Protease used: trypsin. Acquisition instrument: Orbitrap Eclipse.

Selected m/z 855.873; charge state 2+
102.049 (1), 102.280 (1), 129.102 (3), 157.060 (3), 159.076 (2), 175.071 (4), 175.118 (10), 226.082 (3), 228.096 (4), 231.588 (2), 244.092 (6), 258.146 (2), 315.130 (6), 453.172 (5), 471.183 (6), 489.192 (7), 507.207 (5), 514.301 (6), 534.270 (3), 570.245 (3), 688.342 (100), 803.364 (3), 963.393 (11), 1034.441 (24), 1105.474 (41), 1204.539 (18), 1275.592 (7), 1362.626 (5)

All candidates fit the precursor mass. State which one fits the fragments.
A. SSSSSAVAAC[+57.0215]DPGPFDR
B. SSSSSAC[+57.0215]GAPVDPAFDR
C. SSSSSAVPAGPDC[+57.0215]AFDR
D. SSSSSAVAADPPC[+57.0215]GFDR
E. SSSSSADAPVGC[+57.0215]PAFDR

Pick A, SSSSSAVAAC[+57.0215]DPGPFDR.

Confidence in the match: confident
Identified fragments: 157.060 b2-H2O; 159.076 int. SA; 175.071 b2; 175.118 y1; 244.092 b3-H2O; 258.146 int. SAV; 489.192 b6-H2O; 507.207 b6; 534.270 y4; 688.342 y6; 803.364 y7; 963.393 y8; 1034.441 y9; 1105.474 y10; 1204.539 y11; 1275.592 y12; 1362.626 y13